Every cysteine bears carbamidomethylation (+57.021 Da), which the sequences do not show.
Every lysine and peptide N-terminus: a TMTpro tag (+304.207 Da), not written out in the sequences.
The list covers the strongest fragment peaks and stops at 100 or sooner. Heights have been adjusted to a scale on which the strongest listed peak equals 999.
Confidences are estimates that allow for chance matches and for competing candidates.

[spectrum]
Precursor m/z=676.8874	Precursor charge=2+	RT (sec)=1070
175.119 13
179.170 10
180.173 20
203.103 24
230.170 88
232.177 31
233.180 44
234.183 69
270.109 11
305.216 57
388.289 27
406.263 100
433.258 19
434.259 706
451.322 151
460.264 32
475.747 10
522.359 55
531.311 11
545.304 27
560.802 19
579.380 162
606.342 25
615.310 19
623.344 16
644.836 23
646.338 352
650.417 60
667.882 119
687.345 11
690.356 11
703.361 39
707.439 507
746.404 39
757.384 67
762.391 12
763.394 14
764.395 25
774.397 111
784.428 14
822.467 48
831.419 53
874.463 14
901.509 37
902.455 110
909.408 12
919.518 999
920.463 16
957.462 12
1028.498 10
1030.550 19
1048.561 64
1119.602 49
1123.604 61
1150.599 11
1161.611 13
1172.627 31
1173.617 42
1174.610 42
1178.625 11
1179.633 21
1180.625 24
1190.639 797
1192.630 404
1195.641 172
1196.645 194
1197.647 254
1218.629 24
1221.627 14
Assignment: EPDGAGAK - 99%
Modifications: only the fixed ones | Calculated mass: 1351.7593 Da | Precursor error: +0.7 ppm | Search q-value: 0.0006 | Protein match: Diacylglycerol kinase zeta (Dgkz, Q80UP3) | Measured neutral mass: 1351.760 Da | Residues whose order the peaks leave open: none
Fragment ions:
270.109	int. PDG
305.216	whole tag
406.263	a1+
434.259	b1+
451.322	y1+
460.264	y7++
522.359	y2+
531.311	b2+
579.380	y3+
646.338	b3+
650.417	y4+
667.882	precursor-H2O++
703.361	b4+
707.439	y5+
746.404	a5+
774.397	b5+
822.467	y6+
831.419	b6+
874.463	a7+
901.509	y7-H2O+
902.455	b7+
919.518	y7+

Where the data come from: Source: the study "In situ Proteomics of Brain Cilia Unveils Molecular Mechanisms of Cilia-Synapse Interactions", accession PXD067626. The sample under study is from Mus musculus. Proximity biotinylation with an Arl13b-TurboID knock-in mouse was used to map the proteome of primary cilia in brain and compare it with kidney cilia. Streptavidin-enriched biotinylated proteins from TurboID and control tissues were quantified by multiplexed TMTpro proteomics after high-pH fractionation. The sample: extract: streptavidin-enriched biotinylated proteins; fraction: fraction 3. The protein sample was treated with trypsin for digestion. The peptide ions were fragmented by HCD.